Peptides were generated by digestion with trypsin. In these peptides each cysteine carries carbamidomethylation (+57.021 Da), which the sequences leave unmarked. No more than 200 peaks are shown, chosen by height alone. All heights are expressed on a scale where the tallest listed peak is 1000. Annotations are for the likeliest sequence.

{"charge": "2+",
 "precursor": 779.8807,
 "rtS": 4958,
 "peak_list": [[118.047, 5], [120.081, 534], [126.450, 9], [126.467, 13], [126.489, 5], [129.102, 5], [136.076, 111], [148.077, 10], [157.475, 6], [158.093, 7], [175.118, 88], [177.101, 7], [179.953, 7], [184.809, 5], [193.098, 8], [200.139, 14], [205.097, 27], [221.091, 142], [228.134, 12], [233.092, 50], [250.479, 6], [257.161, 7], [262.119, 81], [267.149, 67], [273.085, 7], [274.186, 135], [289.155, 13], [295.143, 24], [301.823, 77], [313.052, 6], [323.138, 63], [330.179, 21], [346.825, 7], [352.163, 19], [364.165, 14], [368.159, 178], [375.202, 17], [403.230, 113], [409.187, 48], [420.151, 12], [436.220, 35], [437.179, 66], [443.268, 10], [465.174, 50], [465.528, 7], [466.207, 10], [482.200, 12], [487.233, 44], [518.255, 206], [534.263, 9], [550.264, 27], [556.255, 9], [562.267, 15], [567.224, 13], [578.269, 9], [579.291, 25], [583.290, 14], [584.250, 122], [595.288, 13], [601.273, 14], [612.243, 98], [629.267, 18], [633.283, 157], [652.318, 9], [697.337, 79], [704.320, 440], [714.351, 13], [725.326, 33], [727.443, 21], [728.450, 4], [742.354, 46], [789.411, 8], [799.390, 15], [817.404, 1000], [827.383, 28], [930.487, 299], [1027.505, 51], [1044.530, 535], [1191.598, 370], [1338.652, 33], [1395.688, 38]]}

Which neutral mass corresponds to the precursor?
1557.747 Da. Working: subtract the proton mass 1.00728 from the m/z, then multiply by 2.

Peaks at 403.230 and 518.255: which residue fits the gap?
With a residue mass of 115.027, aspartate (D) matches the gap of 115.025.

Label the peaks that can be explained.
175.118 [y1 +R]; 274.186 [y2 +V]; 403.230 [y3 +E]; 518.255 [y4 +D]; 633.283 [y5 +D]; 704.320 [y6 +A]; 817.404 [y7 +L]; 930.487 [y8 +I]; 1044.530 [y9 +N]; 1191.598 [y10 +F]; 1395.688 [y12 +GF]; 221.091 [b2 +YG]; 368.159 [b3 +F]; 629.267 [b5 +FN]; 742.354 [b6 +I]; 158.093 [y1-NH3]; 257.161 [y2-NH3]; 799.390 [y7-H2O]; 1027.505 [y9-NH3]; 612.243 [b5-NH3]; 725.326 [b6-NH3]; 193.098 [a2]; 601.273 [a5]; 177.101 [int(GF-CO)]; 200.139 [int(NI-CO)]; 205.097 [int(GF)]; 228.134 [int(NI)]; 262.119 [int(FN)]; 267.149 [int(FF-CO)]; 295.143 [int(FF)]; 352.163 [int(GFF)]; 375.202 [int(FNI)]; 409.187 [int(FFN)]; 466.207 [int(GFFN)]; 120.081 [imm(F)]; 136.076 [imm(Y)]

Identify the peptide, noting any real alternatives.
YGFFNILADDEVR 0.99